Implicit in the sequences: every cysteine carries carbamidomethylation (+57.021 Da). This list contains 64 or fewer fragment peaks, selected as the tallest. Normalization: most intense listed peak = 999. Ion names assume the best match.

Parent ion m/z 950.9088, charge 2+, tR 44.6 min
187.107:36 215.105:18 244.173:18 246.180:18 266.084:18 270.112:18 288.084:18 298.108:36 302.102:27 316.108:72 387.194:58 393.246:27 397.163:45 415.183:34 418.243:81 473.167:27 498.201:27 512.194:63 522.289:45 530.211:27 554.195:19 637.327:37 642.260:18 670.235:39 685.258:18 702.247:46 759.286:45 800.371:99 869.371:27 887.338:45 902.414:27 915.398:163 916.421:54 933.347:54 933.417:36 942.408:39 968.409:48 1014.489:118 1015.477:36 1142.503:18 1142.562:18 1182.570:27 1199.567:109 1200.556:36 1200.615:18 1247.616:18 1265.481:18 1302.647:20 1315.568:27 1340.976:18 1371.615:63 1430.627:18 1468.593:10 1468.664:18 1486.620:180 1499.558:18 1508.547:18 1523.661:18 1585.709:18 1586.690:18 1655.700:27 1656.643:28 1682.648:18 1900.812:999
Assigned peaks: 246.180 = y2, 288.084 = internal DGD, 298.108 = b3-H2O, 316.108 = b3, 393.246 = y3, 415.183 = b4, 512.194 = b5-H2O, 522.289 = y4, 530.211 = b5, 637.327 = y5, 702.247 = b7, 759.286 = b8, 800.371 = y6, 887.338 = b9, 915.398 = y7, 942.408 = parent-NH3++, 968.409 = b10-H2O, 1014.489 = y8, 1199.567 = y10, 1371.615 = y12, 1486.620 = y13, 1508.547 = b14, 1585.709 = y14, 1900.812 = parent
Assignment: EADVDGDGQVDYDEFVK (confidence 99%)
Modified residues: none | Formula: C81H117N19O34 | Cleavages seen: 12 of 16 | Precursor neutral mass: 1899.803 Da

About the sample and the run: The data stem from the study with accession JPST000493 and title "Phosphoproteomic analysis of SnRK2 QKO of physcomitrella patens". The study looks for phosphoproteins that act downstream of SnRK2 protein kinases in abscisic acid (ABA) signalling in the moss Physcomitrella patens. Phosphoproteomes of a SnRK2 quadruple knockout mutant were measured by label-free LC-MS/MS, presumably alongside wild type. The sample: organism: Physcomitrella patens. The digestion used trypsin. Data acquired on TripleTOF 5600.